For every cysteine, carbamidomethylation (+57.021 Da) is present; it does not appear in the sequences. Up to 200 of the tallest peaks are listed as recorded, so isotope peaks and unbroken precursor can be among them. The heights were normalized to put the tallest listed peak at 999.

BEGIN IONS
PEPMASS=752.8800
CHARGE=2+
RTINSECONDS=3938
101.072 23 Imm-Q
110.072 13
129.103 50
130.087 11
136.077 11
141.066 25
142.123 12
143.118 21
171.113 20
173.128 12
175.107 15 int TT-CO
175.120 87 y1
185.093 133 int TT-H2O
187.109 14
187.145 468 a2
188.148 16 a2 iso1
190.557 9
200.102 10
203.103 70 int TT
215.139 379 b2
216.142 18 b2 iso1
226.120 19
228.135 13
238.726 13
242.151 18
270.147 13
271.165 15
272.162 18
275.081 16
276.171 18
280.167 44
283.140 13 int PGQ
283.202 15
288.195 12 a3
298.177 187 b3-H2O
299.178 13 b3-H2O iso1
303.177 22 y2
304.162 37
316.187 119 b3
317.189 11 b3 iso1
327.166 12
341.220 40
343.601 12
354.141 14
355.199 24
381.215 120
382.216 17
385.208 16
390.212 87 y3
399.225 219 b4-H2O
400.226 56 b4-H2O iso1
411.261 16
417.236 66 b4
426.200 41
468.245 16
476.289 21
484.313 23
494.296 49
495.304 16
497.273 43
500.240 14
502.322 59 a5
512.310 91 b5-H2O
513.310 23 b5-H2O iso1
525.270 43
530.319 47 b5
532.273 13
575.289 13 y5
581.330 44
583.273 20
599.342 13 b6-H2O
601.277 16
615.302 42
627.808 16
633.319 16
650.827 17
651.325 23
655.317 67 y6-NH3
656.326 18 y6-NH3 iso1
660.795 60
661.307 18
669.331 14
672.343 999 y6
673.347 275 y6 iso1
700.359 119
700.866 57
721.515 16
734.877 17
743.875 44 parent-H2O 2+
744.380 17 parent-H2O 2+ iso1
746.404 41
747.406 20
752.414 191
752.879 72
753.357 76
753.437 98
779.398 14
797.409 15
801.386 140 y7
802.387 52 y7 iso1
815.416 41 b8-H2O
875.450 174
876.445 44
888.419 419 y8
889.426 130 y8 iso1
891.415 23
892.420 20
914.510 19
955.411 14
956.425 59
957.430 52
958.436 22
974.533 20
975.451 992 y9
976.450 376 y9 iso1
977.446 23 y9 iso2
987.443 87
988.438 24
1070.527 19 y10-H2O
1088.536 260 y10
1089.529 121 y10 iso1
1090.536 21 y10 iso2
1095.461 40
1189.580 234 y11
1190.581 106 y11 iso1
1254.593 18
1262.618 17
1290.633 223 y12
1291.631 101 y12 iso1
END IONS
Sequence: TLTTLSSEPGQSQR
P(correct): 90%
Modified residues: none | Elemental formula: C61H105N19O25 | Calculated mass: 1503.7529 Da | Precursor mass error: -4.9 ppm | Share of listed intensity explained: 72% | From protein: Transcription factor SOX-9 (SOX9, P48436) | Location: 381-394 | Measured neutral mass: 1503.745 Da | Order taken from the database: T1-L2, G10-Q11

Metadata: The sample was sourced from Homo sapiens. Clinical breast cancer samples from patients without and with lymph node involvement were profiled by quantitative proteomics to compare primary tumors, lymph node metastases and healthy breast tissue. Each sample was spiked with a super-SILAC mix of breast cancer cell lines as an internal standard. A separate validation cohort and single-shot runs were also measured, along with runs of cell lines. The sample: material: cell line. For these spectra the fragmentation method was HCD.